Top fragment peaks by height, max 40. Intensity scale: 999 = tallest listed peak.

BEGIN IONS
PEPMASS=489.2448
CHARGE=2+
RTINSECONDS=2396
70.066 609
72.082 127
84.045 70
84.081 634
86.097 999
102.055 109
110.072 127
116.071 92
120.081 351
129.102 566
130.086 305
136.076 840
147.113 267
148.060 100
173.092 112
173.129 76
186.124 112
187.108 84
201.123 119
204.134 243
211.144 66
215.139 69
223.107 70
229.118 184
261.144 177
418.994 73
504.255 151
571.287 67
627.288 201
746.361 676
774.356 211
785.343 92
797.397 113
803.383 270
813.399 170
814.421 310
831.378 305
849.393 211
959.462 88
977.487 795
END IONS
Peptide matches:
#1 YSRYGFGK (near certain)
Chemical formula: C46H64N12O12
Precursor mass error: -1.7 ppm
Matched intensity: 63%
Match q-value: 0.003
Neutral mass: 976.475 Da
Order taken from the database: S2-R3, Y4-G5
Identified fragments:
- K-NH3 immonium, 84.081
- F immonium, 120.081
- y1-H2O, 129.102
- y1-NH3, 130.086
- Y immonium, 136.076
- y1, 147.113
- y2-H2O, 186.124
- y2-NH3, 187.108
- y2, 204.134
- a2, 223.107
- y5, 571.287
- b5, 627.288
- a6, 746.361
- b6, 774.356
- y7-NH3, 797.397
- a7, 803.383
- y7, 814.421
- b7, 831.378
- precursor, 977.487

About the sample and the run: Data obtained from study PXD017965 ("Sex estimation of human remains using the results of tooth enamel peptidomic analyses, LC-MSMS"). Organism of origin: Homo sapiens. No digest: the peptides were measured without adding a protease. The peptides were measured on Q Exactive.